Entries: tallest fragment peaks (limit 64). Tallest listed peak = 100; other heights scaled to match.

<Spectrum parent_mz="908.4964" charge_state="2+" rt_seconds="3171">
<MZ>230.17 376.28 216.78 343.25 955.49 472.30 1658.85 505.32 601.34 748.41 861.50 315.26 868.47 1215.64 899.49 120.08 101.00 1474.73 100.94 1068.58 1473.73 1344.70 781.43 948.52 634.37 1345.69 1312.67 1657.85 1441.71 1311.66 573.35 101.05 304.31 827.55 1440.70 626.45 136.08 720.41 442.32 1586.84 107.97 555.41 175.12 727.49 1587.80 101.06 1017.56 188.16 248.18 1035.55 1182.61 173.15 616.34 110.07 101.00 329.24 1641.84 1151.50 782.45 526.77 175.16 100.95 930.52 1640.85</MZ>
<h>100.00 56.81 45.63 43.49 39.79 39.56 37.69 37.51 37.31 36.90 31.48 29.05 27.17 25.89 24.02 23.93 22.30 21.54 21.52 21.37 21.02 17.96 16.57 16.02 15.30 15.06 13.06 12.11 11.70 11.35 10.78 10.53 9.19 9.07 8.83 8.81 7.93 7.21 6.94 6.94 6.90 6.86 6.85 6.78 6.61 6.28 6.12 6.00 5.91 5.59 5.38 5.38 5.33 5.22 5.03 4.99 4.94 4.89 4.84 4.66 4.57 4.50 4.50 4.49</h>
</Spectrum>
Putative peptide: (+229.16)-IEEFLSSFEEK(+229.16), probability 99%
Monoisotopic mass: 1814.9708 Da
Explained intensity: 71%
Cleavages seen: 10 of 10
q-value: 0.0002
Neutral mass: 1814.978 Da
Ion assignments: imm. F = 120.08, tag ion = 230.17, a1+ = 315.26, b1+ = 343.25, y1+ = 376.28, b2+ = 472.30, y2+ = 505.32, a3+ = 573.35, b3+ = 601.34, y3-H2O+ = 616.34, y3+ = 634.37, a4+ = 720.41, b4+ = 748.41, y4+ = 781.43, b5+ = 861.50, y5+ = 868.47, p-H2O++ = 899.49, b6-H2O+ = 930.52, b6+ = 948.52, y6+ = 955.49, b7-H2O+ = 1017.56, b7+ = 1035.55, y7+ = 1068.58, b8+ = 1182.61, y8+ = 1215.64, b9+ = 1311.66, b9+ isotope = 1312.67, y9+ = 1344.70, b10+ = 1440.70, b10+ isotope = 1441.71, y10+ = 1473.73, y10+ isotope = 1474.73

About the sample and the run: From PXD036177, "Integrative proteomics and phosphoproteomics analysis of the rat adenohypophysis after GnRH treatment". Sampled organism(s): Rattus norvegicus. Sample conditions: material: adenohypophysis; multiplexed conditions: negative control and GnRH (gonadorelin) treated. Enzyme used for proteolysis: trypsin. Fragmentation by HCD; spectra measured on Q Exactive HF.